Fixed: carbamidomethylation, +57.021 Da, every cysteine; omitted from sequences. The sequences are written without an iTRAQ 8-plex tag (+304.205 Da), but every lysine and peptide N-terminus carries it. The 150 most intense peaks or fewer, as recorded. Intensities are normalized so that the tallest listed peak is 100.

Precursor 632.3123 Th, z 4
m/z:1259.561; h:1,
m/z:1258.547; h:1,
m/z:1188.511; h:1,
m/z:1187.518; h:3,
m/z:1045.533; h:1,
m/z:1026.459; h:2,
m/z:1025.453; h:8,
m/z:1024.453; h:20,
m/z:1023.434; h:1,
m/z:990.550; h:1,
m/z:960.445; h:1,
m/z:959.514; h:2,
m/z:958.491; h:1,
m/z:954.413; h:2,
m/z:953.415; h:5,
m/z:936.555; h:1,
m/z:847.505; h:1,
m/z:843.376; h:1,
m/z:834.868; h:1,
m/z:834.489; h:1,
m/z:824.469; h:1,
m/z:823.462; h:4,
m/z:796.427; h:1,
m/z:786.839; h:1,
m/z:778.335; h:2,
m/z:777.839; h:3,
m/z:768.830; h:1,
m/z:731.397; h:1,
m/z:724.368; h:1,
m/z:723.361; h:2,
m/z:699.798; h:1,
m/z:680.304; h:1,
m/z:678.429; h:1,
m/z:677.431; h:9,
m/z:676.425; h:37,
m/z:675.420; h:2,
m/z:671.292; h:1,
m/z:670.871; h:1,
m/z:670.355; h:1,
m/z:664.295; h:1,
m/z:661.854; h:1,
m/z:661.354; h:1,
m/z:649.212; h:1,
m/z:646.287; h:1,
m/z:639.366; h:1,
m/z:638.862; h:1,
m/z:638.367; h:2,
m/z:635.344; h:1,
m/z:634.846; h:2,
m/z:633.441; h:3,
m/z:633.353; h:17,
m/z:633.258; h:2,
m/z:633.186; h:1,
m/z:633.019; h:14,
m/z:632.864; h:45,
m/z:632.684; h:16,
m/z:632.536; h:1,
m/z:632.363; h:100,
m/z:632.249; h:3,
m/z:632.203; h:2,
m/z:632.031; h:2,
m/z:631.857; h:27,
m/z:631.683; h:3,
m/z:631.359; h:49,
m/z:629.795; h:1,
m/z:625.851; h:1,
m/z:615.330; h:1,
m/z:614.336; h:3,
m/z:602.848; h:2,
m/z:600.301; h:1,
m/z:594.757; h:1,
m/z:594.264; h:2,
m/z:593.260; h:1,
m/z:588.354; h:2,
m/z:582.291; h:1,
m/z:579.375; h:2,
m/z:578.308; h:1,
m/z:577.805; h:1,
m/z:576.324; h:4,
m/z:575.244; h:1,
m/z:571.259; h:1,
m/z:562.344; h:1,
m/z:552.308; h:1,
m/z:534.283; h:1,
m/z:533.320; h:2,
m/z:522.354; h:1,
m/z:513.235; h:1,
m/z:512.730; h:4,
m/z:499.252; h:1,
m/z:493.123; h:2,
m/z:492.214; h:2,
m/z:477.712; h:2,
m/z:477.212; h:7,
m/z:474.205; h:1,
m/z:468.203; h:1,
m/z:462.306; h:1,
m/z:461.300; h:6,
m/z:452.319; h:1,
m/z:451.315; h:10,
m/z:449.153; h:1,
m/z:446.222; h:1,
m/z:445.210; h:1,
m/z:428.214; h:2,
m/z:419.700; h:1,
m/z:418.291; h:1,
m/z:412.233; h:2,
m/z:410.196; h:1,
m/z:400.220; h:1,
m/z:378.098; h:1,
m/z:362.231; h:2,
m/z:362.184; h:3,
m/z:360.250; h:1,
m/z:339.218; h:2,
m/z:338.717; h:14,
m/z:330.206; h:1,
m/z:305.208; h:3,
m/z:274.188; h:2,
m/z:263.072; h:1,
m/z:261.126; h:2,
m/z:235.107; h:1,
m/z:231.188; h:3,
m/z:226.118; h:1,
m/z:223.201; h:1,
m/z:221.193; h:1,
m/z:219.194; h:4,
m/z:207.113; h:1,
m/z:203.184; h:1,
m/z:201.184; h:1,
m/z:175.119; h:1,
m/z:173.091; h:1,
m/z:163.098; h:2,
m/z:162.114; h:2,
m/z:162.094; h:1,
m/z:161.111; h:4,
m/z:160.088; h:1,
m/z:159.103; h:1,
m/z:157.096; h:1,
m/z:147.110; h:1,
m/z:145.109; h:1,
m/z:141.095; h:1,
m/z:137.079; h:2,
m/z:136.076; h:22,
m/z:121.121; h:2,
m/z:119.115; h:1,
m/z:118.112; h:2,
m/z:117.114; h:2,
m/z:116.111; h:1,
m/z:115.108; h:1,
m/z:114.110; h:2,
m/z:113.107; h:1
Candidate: GVDM[Oxidation]DDAYATGSSLM[Oxidation]PQK
Match confidence: confident
Share of listed intensity explained: 33%
Source protein: Argininosuccinate lyase (PHATRDRAFT_34526, B7FV31)
Protein positions: 248-265
Measured neutral mass: 2525.220 Da
Order not shown by the fragments: T10-S13
Ions assigned: 451.315 y1, 579.375 y2, 676.425 y3, 338.717 y3++, 823.462 y4, 412.233 y4++, 936.555 y5, 634.846 y9++, 670.355 y10++, 362.231 b1, 461.300 b2, 576.324 b3, 723.361 b4, 953.415 b6, 1024.453 b7, 1187.518 b8, 1258.547 b9, 562.344 y2-NH3, 330.206 y3-NH3++, 661.354 y10-H2O++, 173.091 internal-AT, 207.113 internal-AY-CO, 226.118 internal-PQ, 235.107 internal-AY, 261.126 internal-LM[Oxidation], 445.210 internal-SLM[Oxidation]P, 493.123 internal-DM[Oxidation]DD, 136.076 Imm-Y, 113.107 reporter, 114.110 reporter, 115.108 reporter, 116.111 reporter, 117.114 reporter, 118.112 reporter, 119.115 reporter, 121.121 reporter, 137.079 Imm-Y iso1, 339.218 y3++ iso1, 452.319 y1 iso1, 462.306 b2 iso1, 635.344 y9++ iso1, 661.854 y10-H2O++ iso1, 677.431 y3 iso1, 678.429 y3 iso2, 724.368 b4 iso1, 824.469 y4 iso1, 954.413 b6 iso1, 1025.453 b7 iso1, 1026.459 b7 iso2, 1188.511 b8 iso1, 1259.561 b9 iso1

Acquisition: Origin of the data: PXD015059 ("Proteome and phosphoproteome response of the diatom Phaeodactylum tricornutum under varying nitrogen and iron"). The sample was sourced from Phaeodactylum tricornutum. Digestion was done with trypsin. Acquired on LTQ Orbitrap Velos.